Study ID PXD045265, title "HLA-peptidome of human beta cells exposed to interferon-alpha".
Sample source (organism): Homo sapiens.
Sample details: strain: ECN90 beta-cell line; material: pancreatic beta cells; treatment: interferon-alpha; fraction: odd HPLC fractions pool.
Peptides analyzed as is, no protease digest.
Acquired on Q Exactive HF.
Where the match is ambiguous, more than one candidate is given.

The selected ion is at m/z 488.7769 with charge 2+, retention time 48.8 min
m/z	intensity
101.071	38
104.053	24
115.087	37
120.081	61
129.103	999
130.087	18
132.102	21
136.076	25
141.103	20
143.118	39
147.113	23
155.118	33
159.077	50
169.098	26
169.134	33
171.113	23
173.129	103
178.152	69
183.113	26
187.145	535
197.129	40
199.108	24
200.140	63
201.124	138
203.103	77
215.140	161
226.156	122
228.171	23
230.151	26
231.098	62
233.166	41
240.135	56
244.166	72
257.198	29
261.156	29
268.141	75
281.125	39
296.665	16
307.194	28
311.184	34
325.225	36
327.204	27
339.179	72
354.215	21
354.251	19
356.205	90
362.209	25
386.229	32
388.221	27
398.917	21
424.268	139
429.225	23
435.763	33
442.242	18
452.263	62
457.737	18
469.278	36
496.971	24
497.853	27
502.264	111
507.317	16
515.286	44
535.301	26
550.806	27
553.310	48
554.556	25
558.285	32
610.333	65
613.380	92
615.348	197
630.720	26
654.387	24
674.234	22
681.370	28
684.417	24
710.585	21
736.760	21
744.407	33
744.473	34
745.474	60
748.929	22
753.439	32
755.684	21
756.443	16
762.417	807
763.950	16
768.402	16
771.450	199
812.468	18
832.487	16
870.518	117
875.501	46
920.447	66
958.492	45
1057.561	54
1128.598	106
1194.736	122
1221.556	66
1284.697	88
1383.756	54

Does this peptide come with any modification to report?
Modifications to report: none.

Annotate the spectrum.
{"120.081": "F immonium", "129.103": "y1-18", "130.087": "y1-17", "147.113": "y1", "187.145": "a2", "197.129": "b2-18", "215.140": "b2", "226.156": "y2-18", "244.166": "y2", "362.209": "b3", "388.221": "y4", "502.264": "y5", "615.348": "y6", "744.407": "y7-18", "762.417": "y7", "875.501": "y8"}

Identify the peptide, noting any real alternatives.
1) TLFLNGSPK	99%

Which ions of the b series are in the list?
b2 and b3.

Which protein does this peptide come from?
BTB/POZ domain-containing protein KCTD9 (KCTD9, Q7L273), residues 5 to 13.

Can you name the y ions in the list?
y1, y2, y4, y5, y6, y7 and y8.